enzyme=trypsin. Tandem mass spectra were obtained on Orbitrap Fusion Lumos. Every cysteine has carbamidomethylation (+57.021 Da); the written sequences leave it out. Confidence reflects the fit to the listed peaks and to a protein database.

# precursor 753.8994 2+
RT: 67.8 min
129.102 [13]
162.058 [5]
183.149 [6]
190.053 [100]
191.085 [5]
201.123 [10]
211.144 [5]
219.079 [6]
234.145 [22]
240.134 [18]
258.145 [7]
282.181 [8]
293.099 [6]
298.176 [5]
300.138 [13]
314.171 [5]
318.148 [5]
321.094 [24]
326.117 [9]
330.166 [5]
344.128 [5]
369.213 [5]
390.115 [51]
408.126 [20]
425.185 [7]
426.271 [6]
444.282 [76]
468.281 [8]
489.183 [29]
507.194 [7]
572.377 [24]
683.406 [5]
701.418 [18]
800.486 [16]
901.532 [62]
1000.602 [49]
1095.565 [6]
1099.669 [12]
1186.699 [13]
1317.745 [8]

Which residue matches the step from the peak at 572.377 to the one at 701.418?
Observed difference: 129.041. Matching residue: glutamate (E). Residue mass: 129.043.

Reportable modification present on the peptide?
Yes, acetylation on the N-terminus and oxidation on M1.

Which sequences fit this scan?
  [Acetyl]-M[Oxidation]MSVVTVEKPISK (0.98)

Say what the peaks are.
129.102 is y(1)-H2O | 162.058 is a(1) | 183.149 is int(PI-CO) | 190.053 is b(1) | 191.085 is int(MS-CO) | 201.123 is int(VT) | 211.144 is int(PI) | 219.079 is int(MS) | 234.145 is y(2) | 240.134 is int(EK-H2O) | 258.145 is int(EK) | 293.099 is a(2) | 298.176 is int(PIS) | 300.138 is int(MSV-H2O) | 318.148 is int(MSV) | 321.094 is b(2) | 330.166 is int(TVE) | 344.128 is b(3)-CH4SO | 390.115 is b(3)-H2O | 408.126 is b(3) | 426.271 is y(4)-H2O | 444.282 is y(4) | 468.281 is int(EKPI) | 489.183 is b(4)-H2O | 507.194 is b(4) | 572.377 is y(5) | 683.406 is y(6)-H2O | 701.418 is y(6) | 800.486 is y(7) | 901.532 is y(8) | 1000.602 is y(9) | 1099.669 is y(10) | 1186.699 is y(11) | 1317.745 is y(12)

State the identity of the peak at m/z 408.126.
m/z 408.126 is due to b(3), that is, the first 3 residues (MMS), charge 1+.

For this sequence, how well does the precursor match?
m/z (calc) = 753.8989; error = +0.6 ppm.

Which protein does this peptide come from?
Tektin (g.25433, A0A1B6GWJ6, Cuerna arida), residues 1 to 13; the same sequence is also encoded elsewhere (other genes: 1).

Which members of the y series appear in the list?
y2, y4, y5, y6, y7, y8, y9, y10, y11 and y12.